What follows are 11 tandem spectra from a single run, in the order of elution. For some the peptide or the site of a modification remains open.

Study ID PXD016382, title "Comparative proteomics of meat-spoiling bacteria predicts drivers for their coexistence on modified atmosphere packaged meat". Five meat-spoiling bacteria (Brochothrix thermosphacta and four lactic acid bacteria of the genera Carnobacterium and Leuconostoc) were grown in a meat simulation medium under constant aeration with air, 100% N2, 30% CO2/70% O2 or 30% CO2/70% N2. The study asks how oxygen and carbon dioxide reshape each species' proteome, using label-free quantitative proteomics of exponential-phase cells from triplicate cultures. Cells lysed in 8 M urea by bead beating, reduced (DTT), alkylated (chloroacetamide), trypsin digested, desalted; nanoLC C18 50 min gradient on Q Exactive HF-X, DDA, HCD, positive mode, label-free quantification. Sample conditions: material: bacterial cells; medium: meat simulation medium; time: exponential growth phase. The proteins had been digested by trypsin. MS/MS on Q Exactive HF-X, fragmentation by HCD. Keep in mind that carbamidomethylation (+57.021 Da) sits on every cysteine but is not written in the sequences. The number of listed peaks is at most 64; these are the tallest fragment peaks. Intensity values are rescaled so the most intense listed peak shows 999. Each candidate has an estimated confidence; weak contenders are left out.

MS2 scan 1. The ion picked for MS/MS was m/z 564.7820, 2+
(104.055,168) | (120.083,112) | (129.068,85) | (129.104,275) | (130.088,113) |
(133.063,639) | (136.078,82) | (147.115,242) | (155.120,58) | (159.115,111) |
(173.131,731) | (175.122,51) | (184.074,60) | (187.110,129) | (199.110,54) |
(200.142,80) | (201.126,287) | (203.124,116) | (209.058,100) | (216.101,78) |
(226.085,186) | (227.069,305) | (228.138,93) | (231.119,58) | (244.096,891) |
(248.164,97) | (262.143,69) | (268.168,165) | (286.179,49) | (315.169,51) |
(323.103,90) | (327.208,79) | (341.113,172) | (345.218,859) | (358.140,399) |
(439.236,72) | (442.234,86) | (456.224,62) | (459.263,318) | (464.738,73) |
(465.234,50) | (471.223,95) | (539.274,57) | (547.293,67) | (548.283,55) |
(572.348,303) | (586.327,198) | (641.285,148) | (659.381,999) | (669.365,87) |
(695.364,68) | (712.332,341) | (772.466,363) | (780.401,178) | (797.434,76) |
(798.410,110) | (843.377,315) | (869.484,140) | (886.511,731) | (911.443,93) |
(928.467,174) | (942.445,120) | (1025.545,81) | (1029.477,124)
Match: VSVMASDYTR
ID confidence: 0.90
Other possibilities: -
Mods: none
Elemental formula: C47H77N13O17S
Calculated mass: 1127.5281 Da
Mass error: +18.9 ppm
Marked peaks:
  712.332 y6
  843.377 y7
  104.055 immonium M
  268.168 b3-H2O
  641.285 y5
  187.110 b2
  1029.477 y9
  942.445 y8
  159.115 a2
  136.078 immonium Y
  439.236 y3
  175.122 y1
  286.179 b3

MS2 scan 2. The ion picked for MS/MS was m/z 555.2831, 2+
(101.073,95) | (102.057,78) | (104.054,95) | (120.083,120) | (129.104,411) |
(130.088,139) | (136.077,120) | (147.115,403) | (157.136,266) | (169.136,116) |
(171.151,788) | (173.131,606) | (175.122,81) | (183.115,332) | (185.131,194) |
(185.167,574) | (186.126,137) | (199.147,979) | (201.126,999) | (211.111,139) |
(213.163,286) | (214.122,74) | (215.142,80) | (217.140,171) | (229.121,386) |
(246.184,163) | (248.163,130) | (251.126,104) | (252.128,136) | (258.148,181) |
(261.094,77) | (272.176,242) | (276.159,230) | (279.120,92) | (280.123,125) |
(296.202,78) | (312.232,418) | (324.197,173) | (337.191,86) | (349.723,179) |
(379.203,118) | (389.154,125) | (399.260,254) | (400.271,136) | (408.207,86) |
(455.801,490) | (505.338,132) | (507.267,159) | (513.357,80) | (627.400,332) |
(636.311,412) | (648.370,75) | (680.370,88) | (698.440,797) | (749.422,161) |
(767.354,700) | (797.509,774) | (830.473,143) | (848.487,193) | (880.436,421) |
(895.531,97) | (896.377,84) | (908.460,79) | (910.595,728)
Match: EVIMEQMTK at M+1
ID confidence: 0.99
Other possibilities: -
Mods: none
Elemental formula: C46H81N11O16S2
Calculated mass: 1107.5304 Da
Taxon: Carnobacterium maltaromaticum
Marked peaks:
  201.126 a2
  767.354 y6
  880.436 y7
  636.311 y5
  129.104 y1-H2O
  147.115 y1
  229.121 b2
  324.197 b3-H2O
  507.267 y4
  211.111 b2-H2O
  130.088 y1-NH3
  248.163 y2
  389.154 int(MEQ)
  379.203 y3
  101.073 immonium Q
  104.054 immonium M
  102.057 a1

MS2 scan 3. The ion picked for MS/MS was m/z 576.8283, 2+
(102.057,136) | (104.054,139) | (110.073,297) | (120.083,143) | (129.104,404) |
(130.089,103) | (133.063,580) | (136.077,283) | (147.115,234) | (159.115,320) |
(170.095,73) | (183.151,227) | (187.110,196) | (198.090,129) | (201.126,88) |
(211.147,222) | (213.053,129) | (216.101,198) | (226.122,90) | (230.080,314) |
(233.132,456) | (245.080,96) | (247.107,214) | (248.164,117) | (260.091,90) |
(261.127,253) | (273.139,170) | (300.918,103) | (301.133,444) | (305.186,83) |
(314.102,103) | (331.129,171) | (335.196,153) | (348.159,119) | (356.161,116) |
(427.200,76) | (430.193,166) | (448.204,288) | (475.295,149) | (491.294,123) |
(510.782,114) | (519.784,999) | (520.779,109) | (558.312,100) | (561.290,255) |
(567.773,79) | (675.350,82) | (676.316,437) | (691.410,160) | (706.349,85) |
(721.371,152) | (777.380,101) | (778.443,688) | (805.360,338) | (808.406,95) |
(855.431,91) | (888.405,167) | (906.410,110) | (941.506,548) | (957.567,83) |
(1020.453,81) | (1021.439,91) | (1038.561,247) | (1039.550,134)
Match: IPYSSLGVSTK at M+1
ID confidence: 0.99
Other possibilities: -
Mods: none
Elemental formula: C52H86N12O17
Calculated mass: 1150.6234 Da
Taxon: Carnobacterium maltaromaticum
Marked peaks:
  519.784 y10++
  778.443 y8
  941.506 y9
  129.104 y1-H2O
  136.077 immonium Y
  1038.561 y10
  147.115 y1
  183.151 a2
  211.147 b2
  691.410 y7
  335.196 y3
  491.294 y5
  348.159 int(PYS)
  248.164 y2
  510.782 y10-H2O++
  130.089 y1-NH3

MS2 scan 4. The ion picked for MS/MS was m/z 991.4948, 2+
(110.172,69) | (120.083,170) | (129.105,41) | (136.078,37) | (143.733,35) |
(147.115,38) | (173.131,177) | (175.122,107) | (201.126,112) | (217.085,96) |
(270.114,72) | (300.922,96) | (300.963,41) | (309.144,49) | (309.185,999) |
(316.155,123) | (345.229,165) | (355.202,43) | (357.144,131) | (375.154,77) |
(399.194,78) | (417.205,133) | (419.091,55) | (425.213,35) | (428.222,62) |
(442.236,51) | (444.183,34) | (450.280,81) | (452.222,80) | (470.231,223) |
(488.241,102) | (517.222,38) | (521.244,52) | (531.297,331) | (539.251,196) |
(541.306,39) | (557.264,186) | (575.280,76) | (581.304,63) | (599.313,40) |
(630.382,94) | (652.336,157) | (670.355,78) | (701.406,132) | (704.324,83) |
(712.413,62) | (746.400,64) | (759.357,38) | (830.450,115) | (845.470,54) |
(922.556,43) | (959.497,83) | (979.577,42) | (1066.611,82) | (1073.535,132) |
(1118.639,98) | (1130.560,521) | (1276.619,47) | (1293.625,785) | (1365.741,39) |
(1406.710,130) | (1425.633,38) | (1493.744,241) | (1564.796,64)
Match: SIDTASIYGNEEAVGEGIR at M+1
ID confidence: 0.99
Other possibilities: -
Mods: none
Elemental formula: C83H133N23O33
Calculated mass: 1979.9436 Da
Taxon: Carnobacterium maltaromaticum
Marked peaks:
  1293.625 y12
  1130.560 y11
  531.297 y5
  1493.744 y14
  470.231 b5-H2O
  557.264 b6-H2O
  173.131 a2
  345.229 y3
  417.205 b4
  701.406 y7
  1073.535 y10
  1406.710 y13
  316.155 b3
  830.450 y8
  201.126 b2
  175.122 y1
  488.241 b5
  217.085 int(DT)
  959.497 y9
  399.194 b4-H2O
  670.355 b7-H2O
  375.154 int(DTAS)
  575.280 b6
  1564.796 y15
  136.078 immonium Y

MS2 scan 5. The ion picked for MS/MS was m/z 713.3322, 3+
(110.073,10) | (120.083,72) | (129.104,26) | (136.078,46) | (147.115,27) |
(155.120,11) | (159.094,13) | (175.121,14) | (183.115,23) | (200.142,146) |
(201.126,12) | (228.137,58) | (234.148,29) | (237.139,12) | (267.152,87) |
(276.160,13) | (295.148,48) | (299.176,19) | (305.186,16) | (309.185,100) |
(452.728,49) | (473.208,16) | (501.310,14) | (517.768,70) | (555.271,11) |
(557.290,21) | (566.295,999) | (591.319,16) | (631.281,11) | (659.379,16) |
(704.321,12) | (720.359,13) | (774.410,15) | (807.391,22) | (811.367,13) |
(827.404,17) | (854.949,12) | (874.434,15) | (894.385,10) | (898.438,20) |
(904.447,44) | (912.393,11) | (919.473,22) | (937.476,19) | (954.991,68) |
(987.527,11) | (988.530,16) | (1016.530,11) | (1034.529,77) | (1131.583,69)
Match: YDYHFSVYGTPSESLTDR at M+1
ID confidence: 0.90
Other possibilities: -
Mods: none
Elemental formula: C96H133N23O33
Calculated mass: 2135.9436 Da
Marked peaks:
  120.083 immonium F
  452.728 y8++
  136.078 immonium Y
  904.447 y8
  807.391 y7
  591.319 y5
  175.121 y1
  720.359 y6
  912.393 b7
  894.385 b7-H2O
  110.073 immonium H

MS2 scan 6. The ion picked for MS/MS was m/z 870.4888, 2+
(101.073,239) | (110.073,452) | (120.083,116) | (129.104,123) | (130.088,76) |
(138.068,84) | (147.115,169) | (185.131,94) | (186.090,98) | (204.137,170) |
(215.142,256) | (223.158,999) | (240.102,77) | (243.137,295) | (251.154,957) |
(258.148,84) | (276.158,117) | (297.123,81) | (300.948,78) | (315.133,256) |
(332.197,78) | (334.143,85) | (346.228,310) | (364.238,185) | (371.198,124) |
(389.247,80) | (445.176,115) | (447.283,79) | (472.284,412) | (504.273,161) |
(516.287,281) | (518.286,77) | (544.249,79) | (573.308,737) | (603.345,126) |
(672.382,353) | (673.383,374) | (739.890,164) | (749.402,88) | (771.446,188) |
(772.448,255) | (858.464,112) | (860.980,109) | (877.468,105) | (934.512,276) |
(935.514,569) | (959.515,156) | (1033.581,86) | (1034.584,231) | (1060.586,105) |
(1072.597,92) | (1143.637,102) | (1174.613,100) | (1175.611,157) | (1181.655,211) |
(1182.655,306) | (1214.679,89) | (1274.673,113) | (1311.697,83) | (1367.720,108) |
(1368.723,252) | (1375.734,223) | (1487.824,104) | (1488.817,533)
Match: HILTVDNGATIVDLEK at M+2
ID confidence: 0.75
Other possibilities: HILTVDN[+0.9840]GATIVDLEK at M+1, probability 0.25
The extra dalton could be deamidation or an isotope peak.
Taxon: Carnobacterium maltaromaticum
Marked peaks for the leading candidate:
  223.158 a2
  251.154 b2
  1488.817 y14 iso1
  110.073 immonium H
  346.228 b3-H2O
  364.238 b3
  147.115 y1
  504.273 y4
  1175.611 y11 iso1
  603.345 y5
  129.104 y1-H2O
  276.158 y2
  860.980 parent-NH3++
  1487.824 y14
  1174.613 y11
  258.148 y2-H2O
  389.247 y3
  447.283 b4-H2O
  130.088 y1-NH3

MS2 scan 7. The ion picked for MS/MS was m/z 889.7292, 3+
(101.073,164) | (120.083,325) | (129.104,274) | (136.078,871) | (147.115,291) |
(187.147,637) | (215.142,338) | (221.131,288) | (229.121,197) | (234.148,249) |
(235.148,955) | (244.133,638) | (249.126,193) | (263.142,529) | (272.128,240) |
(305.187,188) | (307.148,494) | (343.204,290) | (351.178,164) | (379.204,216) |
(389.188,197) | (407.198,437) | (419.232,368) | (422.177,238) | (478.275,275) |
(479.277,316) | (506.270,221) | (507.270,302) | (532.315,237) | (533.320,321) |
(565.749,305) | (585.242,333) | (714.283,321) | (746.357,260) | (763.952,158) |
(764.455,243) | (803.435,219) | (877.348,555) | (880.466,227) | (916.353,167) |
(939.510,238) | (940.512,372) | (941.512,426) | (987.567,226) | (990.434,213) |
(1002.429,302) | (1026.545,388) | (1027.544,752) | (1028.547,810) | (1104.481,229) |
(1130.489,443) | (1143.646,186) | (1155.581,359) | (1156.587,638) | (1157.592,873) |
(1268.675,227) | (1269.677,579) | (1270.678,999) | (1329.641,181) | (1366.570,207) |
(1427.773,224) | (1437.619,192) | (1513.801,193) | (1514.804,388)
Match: TIYDHDAGEQVADFNLYEYDCK at M+1
ID confidence: 0.99
Other possibilities: -
Mods: only the fixed ones
Elemental formula: C117H164N28O42S
Calculated mass: 2665.1279 Da
Taxon: Carnobacterium maltaromaticum
Marked peaks:
  136.078 immonium Y
  187.147 a2
  877.348 y6
  307.148 y2
  1130.489 b10
  215.142 b2
  585.242 y4
  120.083 immonium F
  714.283 y5
  565.749 b10++
  1002.429 b9
  147.115 y1
  129.104 y1-H2O
  422.177 y3
  1104.481 y8
  990.434 y7
  1366.570 y10
  1437.619 y11
  101.073 immonium Q

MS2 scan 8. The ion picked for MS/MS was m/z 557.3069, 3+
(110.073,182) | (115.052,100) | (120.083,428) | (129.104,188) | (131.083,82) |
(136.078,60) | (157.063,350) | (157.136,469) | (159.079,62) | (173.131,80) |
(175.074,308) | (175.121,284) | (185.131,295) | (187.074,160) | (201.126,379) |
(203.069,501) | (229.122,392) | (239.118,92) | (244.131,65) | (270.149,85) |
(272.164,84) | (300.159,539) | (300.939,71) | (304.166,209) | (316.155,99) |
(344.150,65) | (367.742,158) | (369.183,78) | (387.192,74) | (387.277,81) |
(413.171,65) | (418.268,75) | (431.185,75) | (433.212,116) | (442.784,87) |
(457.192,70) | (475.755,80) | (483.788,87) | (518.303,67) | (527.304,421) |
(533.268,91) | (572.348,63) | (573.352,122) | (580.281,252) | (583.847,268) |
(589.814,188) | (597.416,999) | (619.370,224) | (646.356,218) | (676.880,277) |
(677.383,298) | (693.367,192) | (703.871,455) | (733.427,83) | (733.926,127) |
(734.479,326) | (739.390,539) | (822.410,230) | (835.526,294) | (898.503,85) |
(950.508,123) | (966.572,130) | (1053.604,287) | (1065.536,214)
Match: SDLDALSMTHPILVR at M+2
ID confidence: 0.99
Other possibilities: -
Mods: none
Elemental formula: C72H122N20O23S
Calculated mass: 1666.8712 Da
Taxon: Carnobacterium maltaromaticum
Marked peaks:
  597.416 y5
  300.159 int(LDA)
  203.069 b2
  527.304 y9++
  734.479 y6
  175.074 a2
  677.383 y12++ iso1
  835.526 y7
  1053.604 y9
  175.121 y1
  676.880 y12++
  583.847 y10++
  619.370 y11++
  110.073 immonium H
  367.742 y6++
  966.572 y8
  733.926 y13++ iso1
  316.155 b3
  483.788 y8++
  272.164 int(ALS)
  733.427 y13++
  387.277 y3
  418.268 y7++
  431.185 b4
  387.192 int(DALS)
  457.192 int(SMTH)
  518.303 y9-H2O++
  413.171 b4-H2O
  344.150 int(DLD)

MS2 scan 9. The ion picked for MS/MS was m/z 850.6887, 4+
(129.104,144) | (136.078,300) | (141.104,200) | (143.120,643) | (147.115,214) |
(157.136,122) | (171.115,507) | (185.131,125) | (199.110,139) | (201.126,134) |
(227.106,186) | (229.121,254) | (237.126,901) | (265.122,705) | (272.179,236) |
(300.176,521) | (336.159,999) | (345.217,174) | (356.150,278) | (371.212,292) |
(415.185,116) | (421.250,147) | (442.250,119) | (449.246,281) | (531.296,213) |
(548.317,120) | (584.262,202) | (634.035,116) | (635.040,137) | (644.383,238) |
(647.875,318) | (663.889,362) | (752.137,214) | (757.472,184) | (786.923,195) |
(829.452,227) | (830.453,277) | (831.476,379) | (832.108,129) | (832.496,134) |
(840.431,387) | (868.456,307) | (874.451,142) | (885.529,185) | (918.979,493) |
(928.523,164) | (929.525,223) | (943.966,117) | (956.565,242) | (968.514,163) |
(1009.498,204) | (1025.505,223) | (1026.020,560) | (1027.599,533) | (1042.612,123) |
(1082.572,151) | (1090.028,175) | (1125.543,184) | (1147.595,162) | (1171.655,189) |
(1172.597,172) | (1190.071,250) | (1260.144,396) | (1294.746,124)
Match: TYAIVETTPEEIDVTYYDPTHKPVGGLNFK at M+2
ID confidence: 0.90
Other possibilities: -
Mods: none
Elemental formula: C156H233N35O50
Calculated mass: 3396.6766 Da
Taxon: Carnobacterium maltaromaticum
Marked peaks:
  336.159 b3
  237.126 a2
  265.122 b2
  143.120 int(GL-CO)
  1026.020 y18++
  171.115 int(GL)
  918.979 y16++
  1260.144 y22++
  840.431 y22+++
  831.476 y8
  647.875 y12++
  868.456 y15++
  136.078 immonium Y
  449.246 b4
  356.150 int(PEE)
  229.121 int(VE)
  147.115 y1
  584.262 int(PEEID)
  786.923 y14++
  227.106 int(PE)
  968.514 y17++
  1082.572 y19++
  421.250 a4
  129.104 y1-H2O
  199.110 int(TP)
  201.126 int(VT)
  185.131 int(AI)
  1294.746 y12
  157.136 int(AI-CO)
  548.317 b5

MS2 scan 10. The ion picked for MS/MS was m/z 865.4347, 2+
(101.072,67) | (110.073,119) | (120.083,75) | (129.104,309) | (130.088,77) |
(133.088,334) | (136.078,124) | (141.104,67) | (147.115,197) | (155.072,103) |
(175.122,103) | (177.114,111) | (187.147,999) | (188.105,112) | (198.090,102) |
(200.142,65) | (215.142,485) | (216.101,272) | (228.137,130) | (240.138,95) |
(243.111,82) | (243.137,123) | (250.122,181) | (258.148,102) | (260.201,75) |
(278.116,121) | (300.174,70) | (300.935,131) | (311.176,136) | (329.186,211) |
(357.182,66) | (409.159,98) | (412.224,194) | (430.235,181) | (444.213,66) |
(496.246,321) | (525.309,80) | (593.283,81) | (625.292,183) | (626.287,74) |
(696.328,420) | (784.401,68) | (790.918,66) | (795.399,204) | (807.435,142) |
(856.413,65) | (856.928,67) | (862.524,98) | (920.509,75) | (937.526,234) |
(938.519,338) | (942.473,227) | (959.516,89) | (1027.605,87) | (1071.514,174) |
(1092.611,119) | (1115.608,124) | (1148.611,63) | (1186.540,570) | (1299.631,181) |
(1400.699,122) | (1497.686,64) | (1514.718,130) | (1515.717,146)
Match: TLNTLDEFVAEGYEK at M+1
ID confidence: 0.99
Other possibilities: -
Mods: none
Elemental formula: C77H117N17O28
Calculated mass: 1727.8254 Da
Taxon: Carnobacterium maltaromaticum
Marked peaks:
  187.147 a2
  1186.540 y10
  215.142 b2
  696.328 y6
  496.246 y4
  129.104 y1-H2O
  216.101 int(NT)
  942.473 y8
  329.186 b3
  795.399 y7
  147.115 y1
  412.224 b4-H2O
  625.292 y5
  430.235 b4
  1299.631 y11
  1071.514 y9
  1515.717 y13 iso1
  311.176 b3-H2O
  228.137 int(LN)
  1514.718 y13
  136.078 immonium Y
  188.105 int(NT-CO)
  258.148 y2-H2O
  198.090 int(NT-H2O)
  525.309 b5-H2O
  130.088 y1-NH3
  120.083 immonium F
  444.213 int(NTLD)
  357.182 int(VAEG)
  200.142 int(LN-CO)
  856.413 parent-NH3++
  1497.686 y13-NH3

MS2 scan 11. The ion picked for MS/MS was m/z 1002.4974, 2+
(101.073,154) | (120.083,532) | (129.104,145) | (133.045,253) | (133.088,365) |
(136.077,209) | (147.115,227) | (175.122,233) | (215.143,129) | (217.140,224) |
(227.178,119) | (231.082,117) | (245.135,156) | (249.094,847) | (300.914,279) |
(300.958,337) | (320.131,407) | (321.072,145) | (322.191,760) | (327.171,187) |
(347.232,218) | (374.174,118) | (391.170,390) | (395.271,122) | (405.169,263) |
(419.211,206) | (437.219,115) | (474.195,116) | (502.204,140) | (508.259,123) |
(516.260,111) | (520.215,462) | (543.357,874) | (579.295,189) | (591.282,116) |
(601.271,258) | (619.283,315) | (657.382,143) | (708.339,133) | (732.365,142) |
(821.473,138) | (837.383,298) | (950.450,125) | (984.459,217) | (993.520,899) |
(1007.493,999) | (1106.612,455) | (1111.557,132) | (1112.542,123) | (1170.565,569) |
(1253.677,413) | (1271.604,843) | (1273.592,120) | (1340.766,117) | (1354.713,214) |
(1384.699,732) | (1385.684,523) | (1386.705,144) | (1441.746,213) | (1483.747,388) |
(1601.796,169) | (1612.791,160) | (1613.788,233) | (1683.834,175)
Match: M[+15.9949]TAAEVLTYGIEEAADFR at M+1
ID confidence: 0.99
Other possibilities: -
Mods: oxidation on M1
Elemental formula: C87H135N21O31S
Calculated mass: 2001.9354 Da
Taxon: Carnobacterium maltaromaticum
Marked peaks:
  1007.493 y9
  249.094 b2
  1271.604 y11
  322.191 y2
  1384.699 y12
  1170.565 y10
  120.083 immonium F
  520.215 b5
  320.131 b3
  391.170 b4
  1483.747 y13
  619.283 b6
  837.383 y7
  601.271 b6-H2O
  175.122 y1
  1613.788 y14 iso1
  136.077 immonium Y
  419.211 y3-H2O
  579.295 y5
  327.171 b4-CH4SO
  1683.834 y15
  1612.791 y14
  732.365 b7
  502.204 b5-H2O
  708.339 y6
  215.143 int(LT)
  508.259 y4
  231.082 b2-H2O
  437.219 y3